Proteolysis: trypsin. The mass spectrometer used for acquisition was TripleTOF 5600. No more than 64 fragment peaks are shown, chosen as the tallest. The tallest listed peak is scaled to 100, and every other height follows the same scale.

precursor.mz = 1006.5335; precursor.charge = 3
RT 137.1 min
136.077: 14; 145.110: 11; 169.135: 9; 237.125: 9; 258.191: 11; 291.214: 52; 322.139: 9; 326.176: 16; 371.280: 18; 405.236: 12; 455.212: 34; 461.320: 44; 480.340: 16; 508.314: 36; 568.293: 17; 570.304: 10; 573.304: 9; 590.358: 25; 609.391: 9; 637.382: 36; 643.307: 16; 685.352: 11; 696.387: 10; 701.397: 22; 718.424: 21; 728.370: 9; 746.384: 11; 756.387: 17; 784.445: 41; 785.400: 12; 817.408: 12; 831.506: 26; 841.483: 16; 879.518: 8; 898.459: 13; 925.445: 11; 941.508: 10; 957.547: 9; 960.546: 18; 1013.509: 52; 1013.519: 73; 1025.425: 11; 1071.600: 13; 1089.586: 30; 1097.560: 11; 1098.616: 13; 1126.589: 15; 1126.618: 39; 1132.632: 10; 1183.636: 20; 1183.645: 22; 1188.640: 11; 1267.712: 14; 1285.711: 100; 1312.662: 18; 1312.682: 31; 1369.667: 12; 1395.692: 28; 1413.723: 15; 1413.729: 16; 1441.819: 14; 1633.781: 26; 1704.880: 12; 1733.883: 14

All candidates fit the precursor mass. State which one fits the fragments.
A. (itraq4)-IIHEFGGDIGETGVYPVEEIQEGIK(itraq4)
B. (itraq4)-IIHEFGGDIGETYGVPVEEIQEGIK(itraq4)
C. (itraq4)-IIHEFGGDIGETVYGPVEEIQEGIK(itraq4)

Candidate B: (itraq4)-IIHEFGGDIGETYGVPVEEIQEGIK(itraq4).

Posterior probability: 99%
Ion assignments:
136.08  immonium Y
145.11  cleaved tag
258.19  b1
291.21  y1
322.14  int. TYG
371.28  b2
455.21  int. PVEE
461.32  y3
480.34  a3
568.29  int. PVEEI
590.36  y4
637.38  b4
701.40  y5-NH3
718.42  y5
784.45  b5
817.41  b14++
831.51  y6
841.48  b6
960.55  y7
1013.52  b8
1071.60  y8-H2O
1089.59  y8
1126.59  b9
1183.64  b10
1188.64  y9
1267.71  y10-H2O
1285.71  y10
1312.66  b11
1395.69  b12-H2O
1413.72  b12
1441.82  y12
1633.78  b14